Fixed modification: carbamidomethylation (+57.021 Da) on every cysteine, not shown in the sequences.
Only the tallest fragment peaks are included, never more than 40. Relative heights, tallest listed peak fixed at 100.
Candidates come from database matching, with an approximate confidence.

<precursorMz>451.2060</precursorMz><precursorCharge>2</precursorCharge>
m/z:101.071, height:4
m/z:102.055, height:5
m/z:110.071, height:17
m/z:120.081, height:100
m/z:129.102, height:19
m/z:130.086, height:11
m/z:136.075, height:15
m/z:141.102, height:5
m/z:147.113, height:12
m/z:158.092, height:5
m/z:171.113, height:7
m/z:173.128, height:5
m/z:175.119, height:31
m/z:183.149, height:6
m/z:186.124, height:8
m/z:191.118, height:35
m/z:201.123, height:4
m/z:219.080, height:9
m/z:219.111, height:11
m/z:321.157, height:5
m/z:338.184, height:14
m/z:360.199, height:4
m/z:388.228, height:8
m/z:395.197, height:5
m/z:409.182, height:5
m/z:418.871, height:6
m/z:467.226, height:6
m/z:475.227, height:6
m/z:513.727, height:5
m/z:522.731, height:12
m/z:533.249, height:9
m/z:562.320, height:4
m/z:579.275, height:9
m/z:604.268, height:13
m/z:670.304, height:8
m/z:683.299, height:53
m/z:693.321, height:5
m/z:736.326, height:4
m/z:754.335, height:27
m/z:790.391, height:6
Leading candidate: FASEEYR - 0.95
Modified residues: none; Calculated monoisotopic mass: 900.3977 Da; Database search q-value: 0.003; Protein: Protocadherin Fat 2 (FAT2, Q9NYQ8); Taxon: Homo sapiens; Observed mass: 900.397 Da; Residues whose order the peaks leave open: S3-E4
Annotated peaks:
102.055 → immonium E
120.081 → immonium F
136.075 → immonium Y
158.092 → y1-NH3
175.119 → y1
191.118 → a2
219.111 → b2
321.157 → y2-NH3
338.184 → y2
467.226 → y3
683.299 → y5
736.326 → y6-H2O
754.335 → y6

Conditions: The biological material was derived from Homo sapiens. For digestion, trypsin was used. Fragmentation by HCD.